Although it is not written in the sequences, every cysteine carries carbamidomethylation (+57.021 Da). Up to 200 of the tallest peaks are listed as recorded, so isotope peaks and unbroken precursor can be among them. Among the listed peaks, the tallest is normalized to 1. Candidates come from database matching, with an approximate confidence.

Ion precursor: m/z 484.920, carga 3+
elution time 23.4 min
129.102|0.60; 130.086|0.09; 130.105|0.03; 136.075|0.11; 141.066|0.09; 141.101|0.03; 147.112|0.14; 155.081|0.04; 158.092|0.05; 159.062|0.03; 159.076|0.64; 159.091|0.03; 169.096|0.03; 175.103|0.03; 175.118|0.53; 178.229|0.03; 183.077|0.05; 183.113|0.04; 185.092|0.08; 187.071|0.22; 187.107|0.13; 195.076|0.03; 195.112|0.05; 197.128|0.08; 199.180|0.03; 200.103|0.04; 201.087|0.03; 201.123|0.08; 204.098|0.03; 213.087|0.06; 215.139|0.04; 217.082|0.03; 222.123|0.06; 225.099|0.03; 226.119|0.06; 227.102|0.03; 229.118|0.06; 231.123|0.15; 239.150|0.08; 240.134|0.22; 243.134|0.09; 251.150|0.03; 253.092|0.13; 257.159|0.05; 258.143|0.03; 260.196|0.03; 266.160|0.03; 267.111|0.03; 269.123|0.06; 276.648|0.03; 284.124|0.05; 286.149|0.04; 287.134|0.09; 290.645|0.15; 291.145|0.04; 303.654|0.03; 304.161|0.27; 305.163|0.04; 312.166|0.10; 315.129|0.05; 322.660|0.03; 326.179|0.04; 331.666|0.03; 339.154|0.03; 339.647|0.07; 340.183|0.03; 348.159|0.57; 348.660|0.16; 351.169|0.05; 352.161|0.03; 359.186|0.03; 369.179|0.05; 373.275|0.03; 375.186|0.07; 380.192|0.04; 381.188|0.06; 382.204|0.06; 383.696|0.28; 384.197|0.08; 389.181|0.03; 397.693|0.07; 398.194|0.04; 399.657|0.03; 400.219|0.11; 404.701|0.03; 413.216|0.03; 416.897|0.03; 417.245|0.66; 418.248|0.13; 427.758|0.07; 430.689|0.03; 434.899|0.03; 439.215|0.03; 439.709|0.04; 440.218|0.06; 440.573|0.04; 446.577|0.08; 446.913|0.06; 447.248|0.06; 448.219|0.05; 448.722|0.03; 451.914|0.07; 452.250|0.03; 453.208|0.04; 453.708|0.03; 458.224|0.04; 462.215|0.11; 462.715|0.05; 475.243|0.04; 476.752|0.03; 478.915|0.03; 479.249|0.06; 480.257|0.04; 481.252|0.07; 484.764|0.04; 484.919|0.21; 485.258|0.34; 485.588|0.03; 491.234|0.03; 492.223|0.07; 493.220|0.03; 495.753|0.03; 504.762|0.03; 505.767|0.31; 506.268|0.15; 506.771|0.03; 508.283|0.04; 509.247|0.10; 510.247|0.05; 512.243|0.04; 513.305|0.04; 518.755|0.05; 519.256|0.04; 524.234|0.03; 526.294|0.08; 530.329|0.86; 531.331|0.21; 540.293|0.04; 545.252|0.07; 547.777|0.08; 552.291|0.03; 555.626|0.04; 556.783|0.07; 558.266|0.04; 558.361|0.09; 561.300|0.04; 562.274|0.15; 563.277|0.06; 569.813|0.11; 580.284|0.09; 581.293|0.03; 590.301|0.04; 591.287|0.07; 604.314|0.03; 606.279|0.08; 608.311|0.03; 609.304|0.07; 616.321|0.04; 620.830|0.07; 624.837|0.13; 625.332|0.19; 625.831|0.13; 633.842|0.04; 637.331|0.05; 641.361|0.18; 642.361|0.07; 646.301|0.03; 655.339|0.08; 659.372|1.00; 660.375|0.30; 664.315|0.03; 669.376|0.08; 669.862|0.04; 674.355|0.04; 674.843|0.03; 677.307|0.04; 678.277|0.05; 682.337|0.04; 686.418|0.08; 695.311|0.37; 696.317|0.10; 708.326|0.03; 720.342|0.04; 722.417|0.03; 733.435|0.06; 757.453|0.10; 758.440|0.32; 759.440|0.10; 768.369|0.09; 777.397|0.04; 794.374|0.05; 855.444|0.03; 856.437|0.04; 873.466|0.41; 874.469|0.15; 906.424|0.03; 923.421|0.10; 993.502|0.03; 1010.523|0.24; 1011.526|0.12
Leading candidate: DAQKHDVELLER (0.99)
PTMs: none
Elemental formula: C61H101N19O22
Intensity explained: 64%
Precursor neutral mass: 1451.738 Da
Residues the ladder does not order: none
Peak identities: y(1) +R at 175.118 | y(2) +E at 304.161 | y(3) +L at 417.245 | y(4) +L at 530.329 | y(5) +E at 659.372 | y(6) +V at 758.440 | y(7) +D at 873.466 | y(8) +H at 1010.523 | y(8)²⁺ at 505.767 | y(9)²⁺ +K at 569.813 | y(10)²⁺ +Q at 633.842 | y(11)³⁺ +A at 446.577 | b(2) +DA at 187.071 | b(3) +Q at 315.129 | b(5) +KH at 580.284 | b(5)²⁺ at 290.645 | b(6) +D at 695.311 | b(6)²⁺ at 348.159 | b(7) +V at 794.374 | b(7)²⁺ at 397.693 | b(8) +E at 923.421 | b(8)²⁺ at 462.215 | b(9)²⁺ +L at 518.755 | y(1)-NH3 at 158.092 | y(2)-H2O at 286.149 | y(3)-NH3 at 400.219 | y(4)-NH3 at 513.305 | y(5)-H2O at 641.361 | y(7)-NH3 at 856.437 | y(8)-NH3 at 993.502 | y(9)-NH3²⁺ at 561.300 | y(10)-H2O²⁺ at 624.837 | y(10)-NH3²⁺ at 625.332 | b(5)-H2O at 562.274 | b(6)-NH3 at 678.277 | b(6)-H2O²⁺ at 339.154 | b(6)-NH3²⁺ at 339.647 | b(7)-NH3²⁺ at 389.181 | b(8)-H2O²⁺ at 453.208 | a(2) at 159.076 | a(3) at 287.134 | a(5) at 552.291 | precursor-H2O³⁺ at 478.915 | precursor-NH3³⁺ at 479.249 | precursor³⁺ at 484.919 | int(AQ) at 200.103 | int(VE-CO) at 201.123 | int(EL-CO) at 215.139 | int(HD-CO) at 225.099 | int(VE) at 229.118 | int(EL) at 243.134 | int(HD) at 253.092 | int(QK) at 257.159 | int(KH) at 266.160 | int(HDV) at 352.161 | int(KHD) at 381.188 | int(KHDV) at 480.257 | int(ELLE) at 485.258 | int(QKHD) at 509.247 | b(5)²⁺+i at 291.145 | y(2)+i at 305.163 | b(6)²⁺+i at 348.660 | b(7)²⁺+i at 398.194 | y(3)+i at 418.248 | y(11)³⁺+i at 446.913 | y(11)³⁺+2i at 447.248 | b(8)-H2O²⁺+i at 453.708 | b(8)²⁺+i at 462.715 | y(8)²⁺+i at 506.268 | y(8)²⁺+2i at 506.771 | int(QKHD)+i at 510.247 | b(9)²⁺+i at 519.256 | y(4)+i at 531.331 | b(5)-H2O+i at 563.277 | y(10)-NH3²⁺+i at 625.831 | y(5)-H2O+i at 642.361 | y(5)+i at 660.375 | b(6)+i at 696.317 | y(6)+i at 759.440 | y(7)+i at 874.469 | y(8)+i at 1011.526

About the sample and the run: The sample was taken from Mus musculus. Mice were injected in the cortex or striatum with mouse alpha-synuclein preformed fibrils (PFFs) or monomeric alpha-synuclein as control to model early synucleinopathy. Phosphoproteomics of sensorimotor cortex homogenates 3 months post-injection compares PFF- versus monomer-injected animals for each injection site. Sample details: strain: C57; material: sensorimotor cortex homogenate; treatment: alpha-synuclein preformed fibrils; time: 3 months post-injection; extract: phosphopeptide enrichment (PolyMAC). Protease: trypsin. The mass spectrometer used was Orbitrap Fusion Lumos, with HCD as the fragmentation method.